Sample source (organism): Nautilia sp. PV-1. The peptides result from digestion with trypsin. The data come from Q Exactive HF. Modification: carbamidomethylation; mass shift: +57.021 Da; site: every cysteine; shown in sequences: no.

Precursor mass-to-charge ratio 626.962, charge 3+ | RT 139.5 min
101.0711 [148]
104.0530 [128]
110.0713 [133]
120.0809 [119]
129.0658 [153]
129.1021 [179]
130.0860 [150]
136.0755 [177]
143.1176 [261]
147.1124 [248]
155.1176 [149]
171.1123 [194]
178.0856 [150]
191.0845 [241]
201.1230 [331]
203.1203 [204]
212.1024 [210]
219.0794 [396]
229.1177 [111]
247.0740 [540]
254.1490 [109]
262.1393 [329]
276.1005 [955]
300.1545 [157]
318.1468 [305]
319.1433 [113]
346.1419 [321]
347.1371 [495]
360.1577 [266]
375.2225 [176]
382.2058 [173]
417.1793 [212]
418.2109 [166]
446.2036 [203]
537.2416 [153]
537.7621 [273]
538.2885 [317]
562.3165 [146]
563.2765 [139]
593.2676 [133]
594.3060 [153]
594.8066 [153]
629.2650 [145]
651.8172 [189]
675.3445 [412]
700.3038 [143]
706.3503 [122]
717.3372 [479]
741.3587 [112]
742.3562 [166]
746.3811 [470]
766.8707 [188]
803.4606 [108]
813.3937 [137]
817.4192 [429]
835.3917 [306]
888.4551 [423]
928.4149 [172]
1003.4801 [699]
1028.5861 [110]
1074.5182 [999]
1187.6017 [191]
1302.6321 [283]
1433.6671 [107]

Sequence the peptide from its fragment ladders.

Precursor m/z 626.962, charge 3+, neutral mass 1877.864 Da.

Stepping through the y ions from the C-terminus, beginning from water plus a proton (19.018):
y1 147.1124: +128.0946 = K
y2 262.1393: +115.0269 = D
y3 375.2225: +113.0832 = L/I
y4 538.2885: +163.0660 = Y
y5 675.3445: +137.0560 = H
y6 746.3811: +71.0366 = A
y7 817.4192: +71.0381 = A
y8 888.4551: +71.0359 = A
y9 1003.4801: +115.0250 = D
y10 1074.5182: +71.0381 = A
y11 1187.6017: +113.0835 = L/I
y12 1302.6321: +115.0304 = D
y13 1433.6671: +131.0350 = M
Taking the last y ion from MH+ leaves 445.20 = a gap that this step does not resolve

We read the b series from the N-terminus, starting from a proton (1.007):
b(n) 129.0658: +128.0585 = a gap that could be Q, or A + G
b(n) 276.1005: +147.0347 = M(+15.99)
b(n) 347.1371: +71.0366 = A
b(n) 446.2036: +99.0665 = V

So far the sequence reads [128.0585]M[+15.9949]AVMDLADAAAHYLDK, with masses in place of the unread parts. Leu and Ile weigh the same, so both are written L.

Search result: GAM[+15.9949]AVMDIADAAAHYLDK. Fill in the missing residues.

128.0585 = GA (calculated 128.059)
Calculated mass 1877.865 Da; observed 1877.864 Da.

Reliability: secure
Ion assignments:
a2	101.07
imm M	104.05
imm H	110.07
b2	129.07
y1-H2O	129.10
y1-NH3	130.09
imm Y	136.08
AV-CO internal	143.12
y1	147.11
AV internal	171.11
AM[+15.9949]-CO internal	191.08
DI-CO internal	201.12
b3-CH4SO	212.10
AM[+15.9949] internal	219.08
DI internal	229.12
MD internal	247.07
y2	262.14
b3	276.10
DIA internal	300.15
M[+15.9949]AV internal	318.15
a4	319.14
VMD internal	346.14
b4	347.14
MDI internal	360.16
y3	375.22
b5-CH4SO	382.21
AVMD internal	417.18
a5	418.21
b5	446.20
y10²⁺	537.76
y4	538.29
y11²⁺	594.31
y11²⁺ iso1	594.81
y12²⁺	651.82
y5	675.34
y13²⁺	717.34
b8-CH4SO	741.36
y6	746.38
y14²⁺	766.87
y7	817.42
y8	888.46
y9	1003.48
y10	1074.52
y11	1187.60
y12	1302.63
y13	1433.67